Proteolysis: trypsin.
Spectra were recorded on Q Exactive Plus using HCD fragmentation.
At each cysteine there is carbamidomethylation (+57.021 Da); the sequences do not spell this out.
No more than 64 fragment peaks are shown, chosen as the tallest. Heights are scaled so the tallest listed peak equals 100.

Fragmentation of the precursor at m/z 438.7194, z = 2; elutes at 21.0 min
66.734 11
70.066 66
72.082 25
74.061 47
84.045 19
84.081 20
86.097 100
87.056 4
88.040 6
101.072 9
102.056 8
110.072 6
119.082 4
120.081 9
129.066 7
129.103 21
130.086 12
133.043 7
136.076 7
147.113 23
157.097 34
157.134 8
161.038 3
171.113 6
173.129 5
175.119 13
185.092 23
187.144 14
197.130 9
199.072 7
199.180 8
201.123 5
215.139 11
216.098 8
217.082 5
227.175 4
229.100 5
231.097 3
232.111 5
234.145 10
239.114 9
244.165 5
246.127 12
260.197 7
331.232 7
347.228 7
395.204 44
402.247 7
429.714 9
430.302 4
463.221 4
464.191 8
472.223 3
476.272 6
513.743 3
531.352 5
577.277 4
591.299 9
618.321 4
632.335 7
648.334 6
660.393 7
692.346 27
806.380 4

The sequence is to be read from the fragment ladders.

The precursor ion at m/z 438.7194 carries charge 2+, so its neutral mass is 875.424 Da.

y series, reading in from the C-terminus, initial value water plus a proton (19.018):
y1 147.113: +128.095 = K
y2 234.145: +87.032 = S
y3 347.228: +113.083 = L/I
y4 476.272: +129.044 = E
y5 591.299: +115.027 = D
y6 692.346: +101.047 = T
From: last y ion; to: whole peptide (MH+); difference: 184.09 = a gap that fits P + S (order open)

Partial sequence: (184.09 Da)TDELSK. Any L could be I.

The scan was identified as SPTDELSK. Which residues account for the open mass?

The gap of 184.09 is SP, calculated 184.085.
The peptide's calculated mass is 875.424 Da.

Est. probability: 99%
Peak labels: 86.097 [L/I immonium], 70.066 [P immonium], 74.061 [T immonium], 395.204 [y7^2], 157.097 [a2], 692.346 [y6], 147.113 [y1], 185.092 [b2], 129.103 [y1-H2O], 84.081 [K-NH3 immonium], 84.045 [E-H2O immonium], 130.086 [y1-NH3], 234.145 [y2], 591.299 [y5], 429.714 [prec-H2O^2], 102.056 [E immonium], 199.072 [internal TD-H2O], 347.228 [y3], 476.272 [y4], 88.040 [D immonium], 201.123 [internal LS], 173.129 [internal LS-CO], 217.082 [internal TD]
Probable second peptide in the scan: TNETVALK (2+, m/z 438.25): 216.098 [b2], 260.197 [y2], 331.232 [y3], 430.302 [y4], 531.352 [y5], 660.393 [y6]